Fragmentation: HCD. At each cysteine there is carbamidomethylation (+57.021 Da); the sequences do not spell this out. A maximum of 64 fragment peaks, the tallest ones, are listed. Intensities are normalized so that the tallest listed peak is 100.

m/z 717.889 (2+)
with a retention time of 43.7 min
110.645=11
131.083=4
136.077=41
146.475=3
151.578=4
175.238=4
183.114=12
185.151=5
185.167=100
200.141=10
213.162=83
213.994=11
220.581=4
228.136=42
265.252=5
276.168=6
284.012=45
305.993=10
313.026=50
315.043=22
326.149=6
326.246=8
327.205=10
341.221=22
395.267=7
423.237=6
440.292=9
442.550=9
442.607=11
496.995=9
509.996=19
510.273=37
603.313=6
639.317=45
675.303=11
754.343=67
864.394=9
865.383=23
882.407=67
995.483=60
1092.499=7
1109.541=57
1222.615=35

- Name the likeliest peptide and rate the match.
  1) LVLNLQDESFTR	99%

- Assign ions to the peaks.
  m/z 185.167: a2
m/z 200.141: internal-LN-28
m/z 213.162: b2
m/z 228.136: internal-LN
m/z 276.168: y2
m/z 326.246: b3
m/z 327.205: internal-VLN
m/z 341.221: internal-LNL
m/z 423.237: y3
m/z 440.292: b4
m/z 510.273: y4
m/z 639.317: y5
m/z 754.343: y6
m/z 864.394: y7-18
m/z 865.383: y7-17
m/z 882.407: y7
m/z 995.483: y8
m/z 1092.499: y9-17
m/z 1109.541: y9
m/z 1222.615: y10